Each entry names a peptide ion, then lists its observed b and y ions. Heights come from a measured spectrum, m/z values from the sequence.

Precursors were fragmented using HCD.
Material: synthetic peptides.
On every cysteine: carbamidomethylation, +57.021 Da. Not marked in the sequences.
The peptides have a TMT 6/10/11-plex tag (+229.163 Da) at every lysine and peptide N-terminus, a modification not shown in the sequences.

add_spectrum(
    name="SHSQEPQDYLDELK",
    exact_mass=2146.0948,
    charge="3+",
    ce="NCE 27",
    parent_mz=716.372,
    MZ=[1349.715,1252.662,1138.533,1124.604,1023.506,1009.577,886.420,846.513,829.878,798.394,765.357,733.429,707.844,675.361,669.352,651.302,618.402,569.770,541.293,512.256,489.360,454.261,448.227,423.760,399.701,376.276,335.180,317.202],
    rel_int=[2,1,3,7,2,8,3,23,16,43,20,61,20,36,9,57,24,100,4,16,26,7,10,1,21,37,5,1],
    label=["y9","y8","b8","y7","b7","y6","b13²⁺","y5","b12²⁺","b5","b11²⁺","y4","b10²⁺","y9²⁺","b4","b9²⁺","y3","b8²⁺","b3","b7²⁺","y2","b2","b6²⁺","y5²⁺","b5²⁺","y1","b4²⁺","b1"]
)

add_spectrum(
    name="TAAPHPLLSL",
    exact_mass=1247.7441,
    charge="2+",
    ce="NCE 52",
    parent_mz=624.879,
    MZ=[707.404,679.414,570.345,473.292,445.302,402.255,354.206,340.211,332.218,331.218,219.134,132.102,110.071],
    rel_int=[4,4,8,100,14,39,4,7,3,14,3,1,18],
    label=["b5","y6","b4","b3","y4","b2","b5²⁺","y6²⁺","y3","b1","y2","y1","Imm-H"]
)

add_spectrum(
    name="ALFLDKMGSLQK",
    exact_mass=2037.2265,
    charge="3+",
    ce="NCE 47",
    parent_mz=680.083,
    MZ=[892.512,789.471,761.472,739.444,711.415,704.450,682.902,674.444,667.899,625.389,617.418,573.868,561.360,504.334,414.291,376.276,301.207],
    rel_int=[11,31,16,2,5,9,1,11,3,10,8,5,39,18,63,42,100],
    label=["y6","b5","y5","y9²⁺","b9²⁺","y4","y8²⁺","b4","b8²⁺","y7²⁺","y3","b6²⁺","b3","y2","b2","y1","b1"]
)

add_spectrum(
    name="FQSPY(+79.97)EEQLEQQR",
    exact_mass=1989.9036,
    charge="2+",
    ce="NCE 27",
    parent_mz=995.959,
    MZ=[1560.682,1486.621,1431.640,1399.589,1190.497,1061.454,930.464,801.421,700.298,673.363,592.329,560.279,505.297,431.236,377.239,303.178,175.119],
    rel_int=[12,27,9,46,11,16,11,20,9,12,100,16,92,50,49,14,32],
    label=["b10","y11","b9","y10","b7","b6","y7","y6","y10²⁺","y5","b3","y4","b2","y3","b1","y2","y1"]
)

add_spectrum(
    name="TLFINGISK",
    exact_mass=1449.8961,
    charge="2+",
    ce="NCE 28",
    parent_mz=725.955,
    MZ=[1120.693,1075.635,1007.609,988.603,875.519,860.540,818.497,747.456,704.454,633.413,591.370,576.392,463.308,444.302,376.276,331.218],
    rel_int=[33,14,52,41,13,56,34,100,83,44,79,11,50,63,25,53],
    label=["y8","b8","y7","b7","b6","y6","b5","y5","b4","y4","b3","y3","y2","b2","y1","b1"]
)

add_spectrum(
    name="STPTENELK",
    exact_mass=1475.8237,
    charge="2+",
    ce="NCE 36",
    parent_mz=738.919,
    MZ=[1160.636,1101.562,1059.588,988.478,962.536,861.488,859.436,745.393,732.445,618.402,616.350,580.822,530.298,489.360,418.250,376.276,317.202],
    rel_int=[21,22,100,40,12,14,12,26,39,16,10,6,8,44,85,60,52],
    label=["y8","b8","y7","b7","y6","y5","b6","b5","y4","y3","b4","y8²⁺","y7²⁺","y2","b2","y1","b1"]
)

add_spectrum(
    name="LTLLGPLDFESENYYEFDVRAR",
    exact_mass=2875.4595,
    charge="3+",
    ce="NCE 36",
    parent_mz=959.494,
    MZ=[1351.681,1332.633,1328.766,1267.614,1218.590,1217.090,1199.724,1160.548,1104.006,1075.495,1055.527,1052.655,912.913,892.464,839.379,774.857,763.421,727.492,670.470,666.820,616.353,609.799,557.386,528.267,501.326,444.302,402.257,382.214,343.254,308.680,251.166,246.156,175.119],
    rel_int=[6,6,14,17,4,7,7,16,24,12,9,49,53,9,4,21,9,71,67,20,6,6,58,9,43,32,3,17,31,3,100,12,24],
    label=["b21²⁺","y10","b10","y21²⁺","y9","y20²⁺","b9","y19²⁺","y18²⁺","y17²⁺","y8","b8","y14²⁺","y7","y13²⁺","y12²⁺","y6","b5","b4","y10²⁺","y5","y9²⁺","b3","y8²⁺","y4","b2","y3","y6²⁺","b1","y5²⁺","y4²⁺","y2","y1"]
)

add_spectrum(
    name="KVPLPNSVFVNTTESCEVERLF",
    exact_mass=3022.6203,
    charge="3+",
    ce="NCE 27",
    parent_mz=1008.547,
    MZ=[1730.805,1583.737,1539.966,1484.669,1440.898,1370.626,1295.185,1293.829,1269.578,1230.664,1194.761,1181.130,1168.530,1116.609,1107.729,1064.504,1039.488,1036.593,993.077,952.456,928.556,896.633,878.032,865.906,827.508,792.425,770.487,742.838,720.953,686.497,663.382,647.418,597.884,587.428,564.314,554.368,497.347,448.820,435.271,392.278,343.752,294.218,279.170],
    rel_int=[4,6,2,15,2,8,3,5,11,2,2,2,10,1,2,5,15,4,10,6,7,17,15,2,30,4,71,1,100,13,6,92,45,4,9,12,3,39,11,2,9,2,1],
    label=["y14","y13","b10","y12","b9","y11","b19²⁺","b8","y10","b18²⁺","b7","b17²⁺","y9","b16²⁺","b6","y18²⁺","y8","b15²⁺","b14²⁺","y7","b13²⁺","b4","b12²⁺","y14²⁺","b11²⁺","y6","b10²⁺","y12²⁺","b9²⁺","b2","y5","b8²⁺","b7²⁺","b1","y4","b6²⁺","b5²⁺","b4²⁺","y3","b3²⁺","b2²⁺","b1²⁺","y2"]
)

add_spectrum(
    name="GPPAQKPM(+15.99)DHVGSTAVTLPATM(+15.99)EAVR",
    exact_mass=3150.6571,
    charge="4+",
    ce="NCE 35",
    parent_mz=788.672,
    MZ=[1203.640,1104.572,1075.077,1024.554,1003.524,975.019,939.501,890.440,816.950,793.387,767.416,760.393,722.350,717.054,698.887,683.371,650.349,626.670,592.987,563.976,552.334,544.969,519.329,511.946,502.266,474.267,445.724,345.224,287.192,175.119],
    rel_int=[5,21,4,5,11,10,16,100,7,10,34,3,9,6,20,15,37,13,14,16,4,17,43,22,4,4,39,6,5,11],
    label=["y11","y10","b17²⁺","b16²⁺","y9","b15²⁺","b14²⁺","y8","b11²⁺","y7","b10²⁺","y15²⁺","y6","b17³⁺","b9²⁺","b16³⁺","b15³⁺","b14³⁺","b13³⁺","b12³⁺","b4","b11³⁺","b6²⁺","b10³⁺","y9²⁺","y4","y8²⁺","y3","b1","y1"]
)

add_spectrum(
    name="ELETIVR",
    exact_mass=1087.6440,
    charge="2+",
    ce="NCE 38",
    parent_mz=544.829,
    MZ=[914.540,815.471,730.446,702.387,617.362,601.339,488.319,472.297,387.271,359.213,274.187,175.119],
    rel_int=[14,33,21,71,8,38,27,16,4,28,8,100],
    label=["b6","b5","y6","b4","y5","b3","y4","b2","y3","b1","y2","y1"]
)

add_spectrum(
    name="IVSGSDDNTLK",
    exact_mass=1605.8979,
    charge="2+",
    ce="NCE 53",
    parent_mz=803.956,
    MZ=[1017.505,903.462,788.435,704.450,673.408,590.407,586.376,529.355,489.360,442.323,376.276,343.254],
    rel_int=[1,5,4,2,1,2,4,9,9,25,31,100],
    label=["b8","b7","b6","y4","b5","y3","b4","b3","y2","b2","y1","b1"]
)

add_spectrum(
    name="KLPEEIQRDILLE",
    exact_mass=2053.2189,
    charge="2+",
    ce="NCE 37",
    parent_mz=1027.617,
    MZ=[1467.805,1354.721,1296.793,1168.734,1128.626,1055.650,999.583,954.090,926.608,897.548,886.499,841.006,784.464,758.441,726.951,700.512,648.900,602.340,587.428,584.871,261.145,148.060],
    rel_int=[16,52,5,6,19,15,19,25,10,42,5,25,90,6,15,36,19,5,100,12,6,2],
    label=["y12","y11","b7","b6","y9","b5","y8","b12²⁺","b4","b11²⁺","y7","b10²⁺","b9²⁺","y6","b8²⁺","b2","b7²⁺","y5","b1","b6²⁺","y2","y1"]
)

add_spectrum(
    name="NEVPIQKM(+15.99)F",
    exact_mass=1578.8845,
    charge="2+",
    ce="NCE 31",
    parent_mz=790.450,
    MZ=[1236.686,1107.643,1008.575,911.522,910.520,798.438,782.461,707.910,670.380,669.377,634.392,572.324,504.791,473.256,344.213],
    rel_int=[4,12,59,5,13,8,21,14,8,4,34,100,3,71,14],
    label=["y8","y7","y6","y5","b6","y4","b5","b8²⁺","y3","b4","b7²⁺","b3","y6²⁺","b2","b1"]
)